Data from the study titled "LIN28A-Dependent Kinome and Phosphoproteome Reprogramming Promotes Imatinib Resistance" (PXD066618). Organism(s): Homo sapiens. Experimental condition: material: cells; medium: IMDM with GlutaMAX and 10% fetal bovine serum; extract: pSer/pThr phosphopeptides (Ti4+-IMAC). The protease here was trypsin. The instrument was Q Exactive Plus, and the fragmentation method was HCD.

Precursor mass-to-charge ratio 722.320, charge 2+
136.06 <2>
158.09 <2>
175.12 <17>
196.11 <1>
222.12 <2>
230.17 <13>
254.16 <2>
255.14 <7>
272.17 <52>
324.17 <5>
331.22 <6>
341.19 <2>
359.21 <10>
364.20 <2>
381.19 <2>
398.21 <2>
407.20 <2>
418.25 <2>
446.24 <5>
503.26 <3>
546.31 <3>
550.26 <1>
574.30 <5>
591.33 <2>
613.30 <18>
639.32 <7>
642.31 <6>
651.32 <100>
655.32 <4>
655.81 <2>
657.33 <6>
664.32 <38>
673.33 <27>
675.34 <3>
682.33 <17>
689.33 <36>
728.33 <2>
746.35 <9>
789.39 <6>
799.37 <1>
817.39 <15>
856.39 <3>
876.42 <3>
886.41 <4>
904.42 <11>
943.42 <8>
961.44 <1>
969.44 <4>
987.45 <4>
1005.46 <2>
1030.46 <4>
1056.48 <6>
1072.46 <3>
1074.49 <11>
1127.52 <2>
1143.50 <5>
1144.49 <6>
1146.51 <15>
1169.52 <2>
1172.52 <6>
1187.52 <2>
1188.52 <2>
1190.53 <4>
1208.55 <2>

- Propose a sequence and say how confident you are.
  * [+229.1629]-ESGADGASTS[+79.9663]PR (confidence 99%)

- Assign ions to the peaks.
  y_1-17 (158.09); y_1 (175.12); intact tag (230.17); y_2-18 (254.16); y_2-17 (255.14); y_2 (272.17); a_1 (331.22); y_3-98 (341.19); b_1 (359.21); a_2 (418.25); b_2 (446.24); b_3 (503.26); a_4 (546.31); b_4 (574.30); y_7-98 (657.33); prec-98^2+ (673.33); b_5 (689.33); b_6 (746.35); a_7 (789.39); b_7-18 (799.37); b_7 (817.39); a_8 (876.42); b_8-18 (886.41); b_8 (904.42); b_9-18 (987.45); b_9 (1005.46); b_10-98 (1074.49)